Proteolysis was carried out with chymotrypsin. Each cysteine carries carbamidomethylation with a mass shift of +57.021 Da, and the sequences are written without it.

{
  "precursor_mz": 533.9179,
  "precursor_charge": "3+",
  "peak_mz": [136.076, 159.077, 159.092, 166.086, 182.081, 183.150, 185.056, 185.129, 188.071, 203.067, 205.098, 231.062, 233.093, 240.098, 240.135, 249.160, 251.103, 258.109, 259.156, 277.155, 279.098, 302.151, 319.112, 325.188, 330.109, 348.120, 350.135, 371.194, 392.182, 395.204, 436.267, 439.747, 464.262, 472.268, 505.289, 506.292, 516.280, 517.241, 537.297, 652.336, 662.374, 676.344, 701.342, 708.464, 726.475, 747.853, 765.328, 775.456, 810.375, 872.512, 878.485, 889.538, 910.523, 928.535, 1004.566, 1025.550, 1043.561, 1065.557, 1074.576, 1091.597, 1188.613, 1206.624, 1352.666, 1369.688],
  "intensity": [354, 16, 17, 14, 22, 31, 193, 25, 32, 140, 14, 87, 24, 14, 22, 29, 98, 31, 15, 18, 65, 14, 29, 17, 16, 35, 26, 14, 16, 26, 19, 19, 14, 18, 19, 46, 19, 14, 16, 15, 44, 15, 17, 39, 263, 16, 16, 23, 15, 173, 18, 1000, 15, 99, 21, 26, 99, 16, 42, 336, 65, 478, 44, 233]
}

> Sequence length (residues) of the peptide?
13 amino acid residues.

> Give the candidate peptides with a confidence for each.
  DDYDSDPIKRGRY | 0.99

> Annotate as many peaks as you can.
889.538 y7+, 1206.624 y10+, 136.076 imm Y, 1091.597 y9+, 1369.688 y11+, 872.512 y7-NH3+, 203.067 a2+, 251.103 int(DY-CO), 231.062 b2+, 1188.613 y10-H2O+, 279.098 int(DY), 662.374 y5-NH3+, 1352.666 y11-NH3+, 1074.576 y9-NH3+, 708.464 int(PIKRGR), 395.204 y3+, 775.456 y6-NH3+, 182.081 y1+, 1004.566 y8+, 537.297 y9-H2O++, 676.344 y11-H2O++

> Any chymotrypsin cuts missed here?
1: after Y3.

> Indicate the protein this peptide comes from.
C3H1-type domain-containing protein (CELE_Y53G8AR.9, Q9N3F7), residues 228 to 240.

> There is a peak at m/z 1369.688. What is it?
You are looking at y11+ at m/z 1369.688, which corresponds to the last 11 residues (YDSDPIKRGRY), charge 1+.